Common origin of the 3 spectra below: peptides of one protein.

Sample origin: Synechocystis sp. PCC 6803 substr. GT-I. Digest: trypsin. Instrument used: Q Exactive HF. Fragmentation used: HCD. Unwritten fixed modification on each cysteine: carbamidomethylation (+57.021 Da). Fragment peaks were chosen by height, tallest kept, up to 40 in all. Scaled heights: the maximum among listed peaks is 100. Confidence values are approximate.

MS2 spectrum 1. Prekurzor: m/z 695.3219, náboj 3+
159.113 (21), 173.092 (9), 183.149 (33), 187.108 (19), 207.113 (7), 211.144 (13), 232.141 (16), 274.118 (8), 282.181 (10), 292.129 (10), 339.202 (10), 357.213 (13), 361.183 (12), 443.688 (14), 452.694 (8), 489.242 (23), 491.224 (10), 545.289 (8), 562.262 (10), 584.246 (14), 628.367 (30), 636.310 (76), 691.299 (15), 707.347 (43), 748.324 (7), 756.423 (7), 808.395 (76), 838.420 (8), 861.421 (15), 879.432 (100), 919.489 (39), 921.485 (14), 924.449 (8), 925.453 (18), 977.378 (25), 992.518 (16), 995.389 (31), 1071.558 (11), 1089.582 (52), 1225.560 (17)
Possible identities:
- FSGAQAEGCSPIATAFQEGR (99%)
Fragment annotation:
159.113 (21) none, 173.092 (9) internal-AT, 183.149 (33) internal-PI-CO, 187.108 (19) none, 207.113 (7) a(2), 211.144 (13) internal-PI, 232.141 (16) y(2), 274.118 (8) b(3)-H2O, 282.181 (10) internal-PIA, 292.129 (10) b(3), 339.202 (10) none, 357.213 (13) none, 361.183 (12) y(3), 443.688 (14) none, 452.694 (8) none, 489.242 (23) y(4), 491.224 (10) b(5), 545.289 (8) y(10)++, 562.262 (10) b(6), 584.246 (14) none, 628.367 (30) none, 636.310 (76) y(5), 691.299 (15) b(7), 707.347 (43) y(6), 748.324 (7) b(8), 756.423 (7) none, 808.395 (76) y(7), 838.420 (8) none, 861.421 (15) y(8)-H2O, 879.432 (100) y(8), 919.489 (39) none, 921.485 (14) none, 924.449 (8) none, 925.453 (18) none, 977.378 (25) b(10)-H2O, 992.518 (16) y(9), 995.389 (31) b(10), 1071.558 (11) y(10)-H2O, 1089.582 (52) none, 1225.560 (17) none
Probably co-isolated: SVIGIYQPIAAEK/2 at m/z 694.89, with 187.108 is b(2), 357.213 is b(4), 628.367 is y(6), 756.423 is y(7), 919.489 is y(8)

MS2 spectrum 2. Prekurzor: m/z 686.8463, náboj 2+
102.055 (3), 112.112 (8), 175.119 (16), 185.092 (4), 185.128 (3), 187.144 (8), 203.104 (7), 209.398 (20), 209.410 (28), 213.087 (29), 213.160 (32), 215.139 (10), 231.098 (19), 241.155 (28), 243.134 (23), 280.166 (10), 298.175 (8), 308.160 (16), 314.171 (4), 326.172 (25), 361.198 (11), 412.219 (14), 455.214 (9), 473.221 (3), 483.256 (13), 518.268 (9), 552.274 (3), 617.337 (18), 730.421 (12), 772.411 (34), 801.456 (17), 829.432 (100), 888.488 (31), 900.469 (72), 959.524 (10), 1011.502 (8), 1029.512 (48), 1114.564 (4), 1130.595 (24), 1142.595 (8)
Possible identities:
- ETIEAGPNSIWR (99%)
Fragment annotation:
102.055 (3) a(1), 112.112 (8) none, 175.119 (16) y(1), 185.092 (4) none, 185.128 (3) none, 187.144 (8) internal-TI-CO, 203.104 (7) a(2), 209.398 (20) none, 209.410 (28) none, 213.087 (29) b(2)-H2O, 213.160 (32) none, 215.139 (10) internal-TI, 231.098 (19) b(2), 241.155 (28) none, 243.134 (23) internal-IE, 280.166 (10) none, 298.175 (8) none, 308.160 (16) none, 314.171 (4) internal-IEA, 326.172 (25) b(3)-H2O, 361.198 (11) y(2), 412.219 (14) internal-PNSI, 455.214 (9) b(4)-H2O, 473.221 (3) b(4), 483.256 (13) none, 518.268 (9) none, 552.274 (3) none, 617.337 (18) none, 730.421 (12) none, 772.411 (34) y(6), 801.456 (17) none, 829.432 (100) y(7), 888.488 (31) none, 900.469 (72) y(8), 959.524 (10) none, 1011.502 (8) y(9)-H2O, 1029.512 (48) y(9), 1114.564 (4) none, 1130.595 (24) none, 1142.595 (8) y(10)

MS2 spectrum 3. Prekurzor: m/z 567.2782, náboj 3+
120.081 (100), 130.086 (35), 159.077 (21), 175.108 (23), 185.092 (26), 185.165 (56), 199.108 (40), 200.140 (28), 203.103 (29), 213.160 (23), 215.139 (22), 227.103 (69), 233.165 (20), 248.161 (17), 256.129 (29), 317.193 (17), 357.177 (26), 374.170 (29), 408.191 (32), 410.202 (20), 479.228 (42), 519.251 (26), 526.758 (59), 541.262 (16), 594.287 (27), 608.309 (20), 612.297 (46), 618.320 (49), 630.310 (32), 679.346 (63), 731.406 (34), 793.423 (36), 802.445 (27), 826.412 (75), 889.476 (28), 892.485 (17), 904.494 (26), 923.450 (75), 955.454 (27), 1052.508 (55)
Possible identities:
- TTATTTAPEFISACTK (99%)
Fragment annotation:
120.081 (100) F immonium, 130.086 (35) y(1)-NH3, 159.077 (21) internal-SA, 175.108 (23) a(2), 185.092 (26) b(2)-H2O, 185.165 (56) none, 199.108 (40) internal-PE-CO, 200.140 (28) none, 203.103 (29) b(2), 213.160 (23) none, 215.139 (22) none, 227.103 (69) internal-PE, 233.165 (20) none, 248.161 (17) y(2), 256.129 (29) b(3)-H2O, 317.193 (17) none, 357.177 (26) b(4)-H2O, 374.170 (29) internal-PEF, 408.191 (32) y(3), 410.202 (20) none, 479.228 (42) y(4), 519.251 (26) none, 526.758 (59) y(9)++, 541.262 (16) none, 594.287 (27) none, 608.309 (20) none, 612.297 (46) none, 618.320 (49) none, 630.310 (32) b(7)-H2O, 679.346 (63) y(6), 731.406 (34) none, 793.423 (36) none, 802.445 (27) none, 826.412 (75) y(7), 889.476 (28) none, 892.485 (17) none, 904.494 (26) none, 923.450 (75) none, 955.454 (27) y(8), 1052.508 (55) y(9)

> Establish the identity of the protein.
Threonine synthase (thrC, P73711).

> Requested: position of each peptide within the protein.
TTATTTAPEFISACTK (2-17), ETIEAGPNSIWR (58-69), FSGAQAEGCSPIATAFQEGR (276-295).

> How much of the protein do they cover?
In residues: 48 of 433, or 11%.